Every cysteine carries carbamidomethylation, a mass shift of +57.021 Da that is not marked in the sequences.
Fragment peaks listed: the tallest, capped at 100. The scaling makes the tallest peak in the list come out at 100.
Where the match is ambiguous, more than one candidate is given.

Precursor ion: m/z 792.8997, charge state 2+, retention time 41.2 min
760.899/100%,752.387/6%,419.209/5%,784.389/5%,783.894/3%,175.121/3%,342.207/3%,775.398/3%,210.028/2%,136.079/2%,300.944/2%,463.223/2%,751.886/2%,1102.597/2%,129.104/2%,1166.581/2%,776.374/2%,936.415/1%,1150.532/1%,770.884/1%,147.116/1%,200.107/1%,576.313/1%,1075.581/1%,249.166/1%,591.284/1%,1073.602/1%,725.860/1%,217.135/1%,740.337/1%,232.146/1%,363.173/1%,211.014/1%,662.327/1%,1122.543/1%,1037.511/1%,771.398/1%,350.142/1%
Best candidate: RFDETTGETILM(ox)R
ID confidence: probable
Mods: oxidation on M12 | Elemental formula: C66H109N19O24S | Calculated mass: 1583.7614 Da | Precursor mass error: +14.8 ppm | Backbone bonds with an ion: 5 of 12 | Protein: Aspartyl/glutamyl-tRNA(Asn/Gln) amidotransferase subunit B (gatB, A0A2R7ZYQ8) | Taxon: Carnobacterium divergens | Observed mass: 1583.785 Da
Peak annotations: 175.12 (y1); 419.21 (b3); 760.90 (prec-CH4SO++); 783.89 (prec-H2O++); 784.39 (prec-NH3++); 936.42 (b8); 1037.51 (y9); 1150.53 (b10); 1166.58 (y10)

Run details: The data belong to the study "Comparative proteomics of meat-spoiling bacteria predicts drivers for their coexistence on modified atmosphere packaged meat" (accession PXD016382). Digested with trypsin. Spectra were acquired by HCD fragmentation; the instrument was Q Exactive HF-X.